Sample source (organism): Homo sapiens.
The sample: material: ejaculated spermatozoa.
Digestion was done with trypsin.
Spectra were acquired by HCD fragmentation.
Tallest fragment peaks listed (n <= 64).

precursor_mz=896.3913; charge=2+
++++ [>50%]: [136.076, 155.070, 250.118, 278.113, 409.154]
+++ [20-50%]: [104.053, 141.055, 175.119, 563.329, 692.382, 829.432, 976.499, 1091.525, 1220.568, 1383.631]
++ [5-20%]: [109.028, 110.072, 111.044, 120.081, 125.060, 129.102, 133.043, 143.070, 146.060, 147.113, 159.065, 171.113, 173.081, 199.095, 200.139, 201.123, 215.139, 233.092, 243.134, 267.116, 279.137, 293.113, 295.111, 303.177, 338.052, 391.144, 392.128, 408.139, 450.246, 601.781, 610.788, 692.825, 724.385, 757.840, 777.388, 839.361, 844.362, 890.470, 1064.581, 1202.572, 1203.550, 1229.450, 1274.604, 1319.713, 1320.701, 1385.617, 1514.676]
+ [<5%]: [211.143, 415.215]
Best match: NYMYEDFHELFQR
Confidence: 99%
Modified residues: none
Error: -2.3 ppm
Intensity explained: 68%
Bond coverage: 10 of 12
Protein match: Dynein axonemal heavy chain 7 (DNAH7, Q8WXX0)
Residues: 2239-2251
Organism: Homo sapiens
Precursor neutral mass: 1790.768 Da
Order taken from the database: N1-Y2, H8-E9
Peak annotations:
- y1, 175.12
- y2, 303.18
- y3, 450.25
- y4, 563.33
- y6, 829.43
- y6^2, 415.22
- y7, 976.50
- y8, 1091.53
- y9, 1220.57
- y9^2, 610.79
- y10, 1383.63
- y11, 1514.68
- y11^2, 757.84
- b2, 278.11
- b3, 409.15
- b9, 1229.45
- y9-NH3, 1203.55
- y9-H2O^2, 601.78
- b3-H2O, 391.14
- b3-NH3, 392.13
- a2, 250.12
- internal EL-CO, 215.14
- internal EL, 243.13
- internal YM-CO, 267.12
- internal YE, 293.11
- internal YM, 295.11
- internal YED, 408.14
- imm. M, 104.05
- imm. H, 110.07
- imm. F, 120.08
- imm. Y, 136.08